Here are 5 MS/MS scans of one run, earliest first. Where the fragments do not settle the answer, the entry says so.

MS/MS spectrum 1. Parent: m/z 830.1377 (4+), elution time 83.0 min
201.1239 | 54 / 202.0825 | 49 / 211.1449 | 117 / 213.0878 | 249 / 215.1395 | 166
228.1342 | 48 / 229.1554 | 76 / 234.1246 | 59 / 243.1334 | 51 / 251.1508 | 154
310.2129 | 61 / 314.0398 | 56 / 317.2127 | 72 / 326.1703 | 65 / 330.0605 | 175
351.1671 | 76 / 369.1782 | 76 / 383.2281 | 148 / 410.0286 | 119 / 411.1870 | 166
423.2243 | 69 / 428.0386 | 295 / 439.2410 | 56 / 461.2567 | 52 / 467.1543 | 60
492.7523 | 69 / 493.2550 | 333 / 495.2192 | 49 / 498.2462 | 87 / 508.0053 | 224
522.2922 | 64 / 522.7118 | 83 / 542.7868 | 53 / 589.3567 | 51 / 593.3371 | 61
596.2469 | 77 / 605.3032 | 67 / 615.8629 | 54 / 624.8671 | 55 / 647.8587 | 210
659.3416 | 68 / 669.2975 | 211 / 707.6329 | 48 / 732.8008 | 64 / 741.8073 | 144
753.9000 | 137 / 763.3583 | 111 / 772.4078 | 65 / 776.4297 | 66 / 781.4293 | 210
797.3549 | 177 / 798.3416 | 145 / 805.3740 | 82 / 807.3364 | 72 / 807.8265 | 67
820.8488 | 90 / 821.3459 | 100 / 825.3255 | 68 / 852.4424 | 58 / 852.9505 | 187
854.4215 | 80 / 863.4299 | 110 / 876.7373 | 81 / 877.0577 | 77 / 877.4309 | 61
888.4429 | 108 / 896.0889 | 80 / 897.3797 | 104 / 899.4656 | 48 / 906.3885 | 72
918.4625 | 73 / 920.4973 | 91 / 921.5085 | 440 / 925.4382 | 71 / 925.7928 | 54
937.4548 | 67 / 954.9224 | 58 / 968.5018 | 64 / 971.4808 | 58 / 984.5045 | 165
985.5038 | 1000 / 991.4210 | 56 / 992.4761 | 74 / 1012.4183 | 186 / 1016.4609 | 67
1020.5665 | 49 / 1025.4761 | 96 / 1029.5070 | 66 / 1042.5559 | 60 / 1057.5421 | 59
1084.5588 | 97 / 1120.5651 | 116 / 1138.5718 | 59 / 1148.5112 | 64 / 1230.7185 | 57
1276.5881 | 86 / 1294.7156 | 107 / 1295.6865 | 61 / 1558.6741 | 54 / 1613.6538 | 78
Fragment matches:
y5	669.2975
y7	888.4429
y8	985.5038
y8++	493.2550
y9	1084.5588
y9++	542.7868
y11	1294.7156
y11++	647.8587
y13++	753.9000
y15++	852.9505
y16++	918.4625
b4	467.1543
b9++	522.7118
b10++	596.2469
b12++	741.8073
b13	1613.6538
b13++	807.3364
b15++	906.3885
b17++	1012.4183
y5-CH4SO	605.3032
y8-CH4SO	921.5085
y8-CH4SO++	461.2567
y11-CH4SO	1230.7185
y11-CH4SO++	615.8629
b4-H3PO4	369.1782
b12-H2O++	732.8008
b15-H2O++	897.3797
int(PLV)	310.2129
int(PSK[Label:2H(4)])	317.2127
int(DPL)	326.1703
int(PTPD)	411.1870
int(PDPL)	423.2243
int(PDPLV)	522.2922
Candidates:
1) T[Phospho]PSTPQSQHFYQMPTPDPLVPSK[Label:2H(4)]PM[Oxidation]EDR[Label:13C(6)] [45%]
2) TPST[Phospho]PQSQHFYQMPTPDPLVPSK[Label:2H(4)]PM[Oxidation]EDR[Label:13C(6)] [20%]
3) TPS[Phospho]TPQSQHFYQMPTPDPLVPSK[Label:2H(4)]PM[Oxidation]EDR[Label:13C(6)] [15%]
Observed mass: 3316.522 Da

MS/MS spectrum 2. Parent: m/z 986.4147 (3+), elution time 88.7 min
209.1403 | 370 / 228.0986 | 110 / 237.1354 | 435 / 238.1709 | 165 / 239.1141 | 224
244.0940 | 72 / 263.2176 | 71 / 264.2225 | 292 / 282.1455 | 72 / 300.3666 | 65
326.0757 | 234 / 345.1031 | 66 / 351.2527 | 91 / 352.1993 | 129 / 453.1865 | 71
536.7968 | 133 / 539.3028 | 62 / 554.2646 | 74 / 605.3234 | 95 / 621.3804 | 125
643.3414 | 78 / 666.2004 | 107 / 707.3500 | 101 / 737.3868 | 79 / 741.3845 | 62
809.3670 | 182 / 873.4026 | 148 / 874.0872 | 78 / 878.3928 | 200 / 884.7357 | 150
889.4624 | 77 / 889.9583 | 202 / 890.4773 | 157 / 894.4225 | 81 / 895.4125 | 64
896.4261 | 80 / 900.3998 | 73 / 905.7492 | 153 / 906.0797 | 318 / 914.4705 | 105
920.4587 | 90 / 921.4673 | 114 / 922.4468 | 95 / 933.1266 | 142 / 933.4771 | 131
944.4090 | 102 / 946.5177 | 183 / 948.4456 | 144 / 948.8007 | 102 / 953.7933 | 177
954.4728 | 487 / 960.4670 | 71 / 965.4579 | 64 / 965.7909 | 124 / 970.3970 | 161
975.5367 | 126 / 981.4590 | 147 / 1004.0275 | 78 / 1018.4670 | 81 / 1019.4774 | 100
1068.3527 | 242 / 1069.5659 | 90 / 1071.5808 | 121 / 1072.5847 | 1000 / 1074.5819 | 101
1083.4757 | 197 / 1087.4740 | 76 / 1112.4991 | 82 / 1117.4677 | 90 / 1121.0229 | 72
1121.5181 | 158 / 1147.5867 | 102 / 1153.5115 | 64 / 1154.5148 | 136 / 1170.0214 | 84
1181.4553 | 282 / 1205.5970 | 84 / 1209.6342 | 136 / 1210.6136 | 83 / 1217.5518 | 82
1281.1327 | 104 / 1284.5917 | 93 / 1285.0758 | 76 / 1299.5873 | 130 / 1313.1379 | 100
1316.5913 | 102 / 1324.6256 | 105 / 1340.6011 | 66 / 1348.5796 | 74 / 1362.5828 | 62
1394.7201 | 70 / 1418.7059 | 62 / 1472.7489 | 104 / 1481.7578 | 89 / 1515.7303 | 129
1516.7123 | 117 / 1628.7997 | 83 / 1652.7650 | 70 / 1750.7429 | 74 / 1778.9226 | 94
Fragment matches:
y2	238.1709
y3	351.2527
y20++	1153.5115
y21++	1217.5518
y23++	1316.5913
b3	326.0757
y20-CH4SO++	1121.5181
y23-CH4SO++	1284.5917
b3-H3PO4	228.0986
Candidates:
1) S[Phospho]GTPTQDEMMDK[Label:2H(4)]PTSS[Phospho]SVDTM[Oxidation]SLLSK[Label:2H(4)] [10%]
2) S[Phospho]GTPTQDEMMDK[Label:2H(4)]PTS[Phospho]SSVDTM[Oxidation]SLLSK[Label:2H(4)] [10%]
3) S[Phospho]GTPTQDEMMDK[Label:2H(4)]PTSSS[Phospho]VDTM[Oxidation]SLLSK[Label:2H(4)] [10%]
4) SGT[Phospho]PTQDEMMDK[Label:2H(4)]PTSS[Phospho]SVDTM[Oxidation]SLLSK[Label:2H(4)] [5%]
Observed mass: 2956.222 Da

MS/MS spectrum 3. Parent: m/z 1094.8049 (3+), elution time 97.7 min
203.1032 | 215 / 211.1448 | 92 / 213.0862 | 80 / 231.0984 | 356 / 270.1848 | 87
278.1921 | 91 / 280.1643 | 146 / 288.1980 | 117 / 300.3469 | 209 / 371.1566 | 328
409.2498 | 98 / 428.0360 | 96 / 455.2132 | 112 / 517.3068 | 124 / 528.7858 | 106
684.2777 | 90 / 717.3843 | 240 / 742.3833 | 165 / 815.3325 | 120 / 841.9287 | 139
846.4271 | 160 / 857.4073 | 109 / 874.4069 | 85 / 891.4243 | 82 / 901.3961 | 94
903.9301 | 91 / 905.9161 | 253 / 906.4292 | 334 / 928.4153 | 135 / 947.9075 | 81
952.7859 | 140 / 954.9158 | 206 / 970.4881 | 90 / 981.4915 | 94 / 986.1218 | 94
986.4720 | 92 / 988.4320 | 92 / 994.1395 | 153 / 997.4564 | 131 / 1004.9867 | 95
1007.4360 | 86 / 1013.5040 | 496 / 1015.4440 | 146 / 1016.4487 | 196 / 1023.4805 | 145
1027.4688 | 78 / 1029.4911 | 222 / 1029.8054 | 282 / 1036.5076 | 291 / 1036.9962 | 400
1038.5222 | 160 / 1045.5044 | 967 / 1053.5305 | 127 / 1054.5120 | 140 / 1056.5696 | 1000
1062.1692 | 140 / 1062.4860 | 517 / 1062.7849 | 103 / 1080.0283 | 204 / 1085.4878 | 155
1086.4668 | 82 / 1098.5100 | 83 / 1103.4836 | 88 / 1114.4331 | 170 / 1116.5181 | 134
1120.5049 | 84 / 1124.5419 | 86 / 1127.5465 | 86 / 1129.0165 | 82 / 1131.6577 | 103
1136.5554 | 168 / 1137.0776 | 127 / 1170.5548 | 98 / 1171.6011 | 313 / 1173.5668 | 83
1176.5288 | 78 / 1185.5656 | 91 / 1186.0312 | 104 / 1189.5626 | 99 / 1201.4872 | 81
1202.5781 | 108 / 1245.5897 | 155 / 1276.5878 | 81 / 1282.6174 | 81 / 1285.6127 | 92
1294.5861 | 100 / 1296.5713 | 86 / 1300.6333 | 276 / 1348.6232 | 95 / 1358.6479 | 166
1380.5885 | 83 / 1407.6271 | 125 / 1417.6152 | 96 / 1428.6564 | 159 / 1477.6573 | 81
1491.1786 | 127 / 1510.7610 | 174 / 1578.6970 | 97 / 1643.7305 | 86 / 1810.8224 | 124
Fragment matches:
y2	288.1980
y4	517.3068
y6	717.3843
y7	846.4271
y9	1056.5696
y9++	528.7858
y10	1171.6011
y11	1300.6333
y13	1510.7610
y19++	1085.4878
y20++	1129.0165
y21++	1185.5656
y23++	1294.5861
y25++	1407.6271
b2	231.0984
y2-H2O	270.1848
y11-H2O	1282.6174
y19-H3PO4++	1036.5076
y20-H3PO4++	1080.0283
y20-NH3++	1120.5049
y21-H3PO4++	1136.5554
y21-H2O++	1176.5288
y23-H3PO4++	1245.5897
y25-H3PO4++	1358.6479
y27-H3PO4++	1477.6573
b2-H2O	213.0862
b4-H3PO4	371.1566
b7-H3PO4	684.2777
b8-H3PO4	815.3325
b9-H3PO4	928.4153
b10-H3PO4	1015.4440
b19-H3PO4++	1007.4360
a2	203.1032
int(PIED)	455.2132
Candidates:
1) TEAS[Phospho]PESMLSPS[Phospho]HGSNPIEDPLEAETQHK[Label:2H(4)] [55%]
2) TEAS[Phospho]PESMLSPSHGS[Phospho]NPIEDPLEAETQHK[Label:2H(4)] [35%]
Observed mass: 3281.393 Da

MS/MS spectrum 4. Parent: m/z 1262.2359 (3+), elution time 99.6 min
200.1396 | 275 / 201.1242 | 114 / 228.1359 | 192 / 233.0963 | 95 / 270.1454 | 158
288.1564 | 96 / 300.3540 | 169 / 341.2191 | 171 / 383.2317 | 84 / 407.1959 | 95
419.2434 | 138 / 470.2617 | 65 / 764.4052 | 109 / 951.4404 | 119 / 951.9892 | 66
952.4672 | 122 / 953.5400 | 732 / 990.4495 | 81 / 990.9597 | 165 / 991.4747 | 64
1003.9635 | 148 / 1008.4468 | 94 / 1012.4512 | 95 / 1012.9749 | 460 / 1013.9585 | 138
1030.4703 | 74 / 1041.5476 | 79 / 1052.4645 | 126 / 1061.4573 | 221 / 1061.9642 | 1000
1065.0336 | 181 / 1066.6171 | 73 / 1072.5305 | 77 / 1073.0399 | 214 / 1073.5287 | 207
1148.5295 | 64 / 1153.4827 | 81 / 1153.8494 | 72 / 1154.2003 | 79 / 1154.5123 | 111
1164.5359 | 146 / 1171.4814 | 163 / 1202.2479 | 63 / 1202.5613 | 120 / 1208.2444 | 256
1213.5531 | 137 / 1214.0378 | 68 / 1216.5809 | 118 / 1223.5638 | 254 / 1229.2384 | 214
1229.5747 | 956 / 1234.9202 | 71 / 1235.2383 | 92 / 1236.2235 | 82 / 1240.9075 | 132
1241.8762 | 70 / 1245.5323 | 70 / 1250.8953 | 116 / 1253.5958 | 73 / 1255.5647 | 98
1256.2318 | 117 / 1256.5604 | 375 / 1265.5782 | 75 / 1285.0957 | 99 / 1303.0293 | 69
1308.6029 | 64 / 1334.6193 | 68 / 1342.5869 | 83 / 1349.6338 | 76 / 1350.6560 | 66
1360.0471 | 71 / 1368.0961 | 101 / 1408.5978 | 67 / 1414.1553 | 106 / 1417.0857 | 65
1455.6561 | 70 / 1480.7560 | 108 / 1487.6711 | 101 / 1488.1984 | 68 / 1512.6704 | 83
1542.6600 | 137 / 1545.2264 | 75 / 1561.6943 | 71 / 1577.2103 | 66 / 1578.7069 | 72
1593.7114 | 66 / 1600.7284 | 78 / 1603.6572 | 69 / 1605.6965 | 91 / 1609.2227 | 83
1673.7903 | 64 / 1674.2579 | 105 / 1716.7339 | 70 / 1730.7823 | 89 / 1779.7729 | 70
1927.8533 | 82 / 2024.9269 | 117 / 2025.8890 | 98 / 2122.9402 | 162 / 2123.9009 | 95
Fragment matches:
y9	953.5400
y10	1066.6171
y14	1480.7560
y19++	1073.0399
y22++	1265.5782
y27++	1593.7114
b2	228.1359
b3	341.2191
b4	470.2617
b10	1255.5647
b11	1342.5869
b21++	1303.0293
b22++	1360.0471
y21-NH3++	1213.5531
y22-H3PO4++	1216.5809
y23-H3PO4++	1285.0957
y24-H3PO4++	1349.6338
y25-H3PO4++	1414.1553
y26-H3PO4++	1487.6711
y28-H3PO4++	1609.2227
b13-H3PO4	1542.6600
b17-H3PO4++	1030.4703
a2	200.1396
precursor-H3PO4+++	1229.5747
precursor-CH4SO+++	1240.9075
precursor-H2O+++	1256.2318
precursor-NH3+++	1256.5604
int(STV-H2O)	270.1454
int(STV)	288.1564
Candidates:
1) NLLEENFEEHSMS[Phospho]PER[Label:13C(6)]EM[Oxidation]GNENIPSTVSTISR[Label:13C(6)] [60%]
2) NLLEENFEEHSM[Oxidation]S[Phospho]PER[Label:13C(6)]EMGNENIPSTVSTISR[Label:13C(6)] [35%]
Observed mass: 3783.686 Da

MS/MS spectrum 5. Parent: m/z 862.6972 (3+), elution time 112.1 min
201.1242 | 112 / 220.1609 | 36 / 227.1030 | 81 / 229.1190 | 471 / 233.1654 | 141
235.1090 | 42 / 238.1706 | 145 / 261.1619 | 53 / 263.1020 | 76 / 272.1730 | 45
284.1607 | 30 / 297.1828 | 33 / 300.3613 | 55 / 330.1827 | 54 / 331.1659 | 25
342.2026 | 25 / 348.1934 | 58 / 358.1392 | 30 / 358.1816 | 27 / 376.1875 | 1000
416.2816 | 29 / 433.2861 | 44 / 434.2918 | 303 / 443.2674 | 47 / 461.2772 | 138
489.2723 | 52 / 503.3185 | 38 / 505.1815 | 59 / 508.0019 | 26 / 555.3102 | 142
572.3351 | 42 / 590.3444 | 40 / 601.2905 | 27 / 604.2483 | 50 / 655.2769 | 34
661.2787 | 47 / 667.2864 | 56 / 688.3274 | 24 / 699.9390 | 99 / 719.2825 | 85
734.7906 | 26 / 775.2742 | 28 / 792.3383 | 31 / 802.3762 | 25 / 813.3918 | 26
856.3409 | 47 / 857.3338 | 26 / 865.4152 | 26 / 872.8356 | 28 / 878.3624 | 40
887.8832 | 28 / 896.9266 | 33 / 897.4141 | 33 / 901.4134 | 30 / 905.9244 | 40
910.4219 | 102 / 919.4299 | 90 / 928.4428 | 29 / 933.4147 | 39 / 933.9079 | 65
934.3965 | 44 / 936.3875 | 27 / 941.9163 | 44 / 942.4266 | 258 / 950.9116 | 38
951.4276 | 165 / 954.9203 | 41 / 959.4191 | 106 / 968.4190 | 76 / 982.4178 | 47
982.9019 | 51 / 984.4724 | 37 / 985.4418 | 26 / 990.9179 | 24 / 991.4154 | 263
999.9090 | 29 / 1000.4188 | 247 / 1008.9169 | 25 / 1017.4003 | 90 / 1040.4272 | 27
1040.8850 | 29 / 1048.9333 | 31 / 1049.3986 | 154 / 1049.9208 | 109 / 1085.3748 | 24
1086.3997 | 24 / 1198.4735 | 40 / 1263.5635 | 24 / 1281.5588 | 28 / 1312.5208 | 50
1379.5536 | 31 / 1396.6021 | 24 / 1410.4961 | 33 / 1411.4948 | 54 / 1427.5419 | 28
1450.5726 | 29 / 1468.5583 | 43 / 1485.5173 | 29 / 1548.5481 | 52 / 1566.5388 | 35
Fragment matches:
y2	238.1706
y4	434.2918
y5	601.2905
y6	688.3274
y11	1379.5536
y17++	1049.3986
b2	229.1190
b3	376.1875
b4	489.2723
y2-H2O	220.1609
y4-H2O	416.2816
y5-H3PO4	503.3185
y6-H3PO4	590.3444
y9-H3PO4	984.4724
y11-H3PO4	1281.5588
y12-H3PO4	1396.6021
y17-H3PO4++	1000.4188
y17-NH3++	1040.8850
b3-H2O	358.1816
a2	201.1242
a3	348.1934
a4	461.2772
int(PE)	227.1030
int(FL-CO)	233.1654
int(DF-CO)	235.1090
int(FL)	261.1619
int(DF)	263.1020
int(PVS)	284.1607
int(PEMM[Oxidation])	505.1815
int(PEMM[Oxidation]V)	604.2483
Candidates:
1) LDFLPEMM[Oxidation]VDHC[Carbamidomethyl]S[Phospho]LNSS[Phospho]PVSK[Label:2H(4)] [95%]
PTMs: oxidation on M8, carbamidomethylation on C12, phosphorylation on S13, phosphorylation on S17 and a SILAC label on K21
Molecular formula: C103H162[2H]4N26O41P2S3
Observed mass: 2585.070 Da
Residues whose order the peaks leave open: L1-D2, P5-D10, H11-N15, P18-V19, S20-K21

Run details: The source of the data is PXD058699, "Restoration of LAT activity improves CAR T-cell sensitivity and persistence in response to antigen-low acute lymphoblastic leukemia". Species: Homo sapiens. Sample conditions: strain: Jurkat (CD22BBz CAR clone) co-incubated with NALM6; material: cells; time: 15 min co-incubation; extract: phosphopeptides (TiO2 and Fe-NTA enrichment); fraction: high pH fraction 11. The protease here was trypsin. These are HCD spectra acquired on Q Exactive HF-X.